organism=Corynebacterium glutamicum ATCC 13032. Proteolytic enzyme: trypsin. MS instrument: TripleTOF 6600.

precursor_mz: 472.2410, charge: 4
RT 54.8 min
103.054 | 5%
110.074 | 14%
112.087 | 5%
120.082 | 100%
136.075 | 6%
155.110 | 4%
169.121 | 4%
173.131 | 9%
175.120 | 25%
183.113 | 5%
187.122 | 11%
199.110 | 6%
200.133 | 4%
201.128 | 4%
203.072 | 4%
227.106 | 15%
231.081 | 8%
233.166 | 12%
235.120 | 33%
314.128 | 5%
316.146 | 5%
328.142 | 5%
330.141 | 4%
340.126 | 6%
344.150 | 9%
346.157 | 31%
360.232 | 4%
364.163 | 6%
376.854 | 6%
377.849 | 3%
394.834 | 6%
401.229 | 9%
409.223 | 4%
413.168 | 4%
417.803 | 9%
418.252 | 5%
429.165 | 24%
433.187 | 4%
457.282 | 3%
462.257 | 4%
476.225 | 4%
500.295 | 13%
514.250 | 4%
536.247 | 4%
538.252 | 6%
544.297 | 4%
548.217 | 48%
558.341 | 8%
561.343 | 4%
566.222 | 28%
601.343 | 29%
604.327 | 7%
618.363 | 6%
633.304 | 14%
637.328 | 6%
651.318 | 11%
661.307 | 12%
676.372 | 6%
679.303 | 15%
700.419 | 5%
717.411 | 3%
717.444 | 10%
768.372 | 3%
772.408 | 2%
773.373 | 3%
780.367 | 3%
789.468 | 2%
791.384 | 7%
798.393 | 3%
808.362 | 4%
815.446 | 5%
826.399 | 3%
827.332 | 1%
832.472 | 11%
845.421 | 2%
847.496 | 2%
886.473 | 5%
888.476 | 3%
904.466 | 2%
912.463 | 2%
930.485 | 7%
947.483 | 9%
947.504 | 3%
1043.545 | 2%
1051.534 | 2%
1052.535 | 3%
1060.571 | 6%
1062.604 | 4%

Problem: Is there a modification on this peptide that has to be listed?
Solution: Nope.

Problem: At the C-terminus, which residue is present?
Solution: Arginine, written R.

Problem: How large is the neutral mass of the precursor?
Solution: It is 1884.935 Da, since (m/z − 1.00728) × 4 gives that value.

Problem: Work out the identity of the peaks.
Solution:
m/z 175.120: y1+
m/z 418.252: y3+
m/z 618.363: y5+
m/z 717.444: y6+
m/z 832.472: y7+
m/z 947.483: y8+
m/z 1060.571: y9+
m/z 604.327: y10++
m/z 235.120: b2+
m/z 364.163: b3+
m/z 566.222: b5+
m/z 679.303: b6+
m/z 401.229: y3-NH3+
m/z 500.295: y4-NH3+
m/z 601.343: y5-NH3+
m/z 700.419: y6-NH3+
m/z 815.446: y7-NH3+
m/z 1043.545: y9-NH3+
m/z 346.157: b3-H2O+
m/z 433.187: b4-H2O+
m/z 548.217: b5-H2O+
m/z 661.307: b6-H2O+
m/z 808.362: b7-H2O+
m/z 429.165: internal-PESD
m/z 110.074: immonium H
m/z 112.087: immonium R-NH3
m/z 120.082: immonium F

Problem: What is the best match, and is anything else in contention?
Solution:
1) HPESDIFLDDVTVSRR, very high, 99%
Probable second peptide in the scan: HSDPVLMVEAYR/3 at m/z 472.90, with b3+ 340.126, y3+ 409.223, b5+ 536.247, y5+ 637.328, y6+ 768.372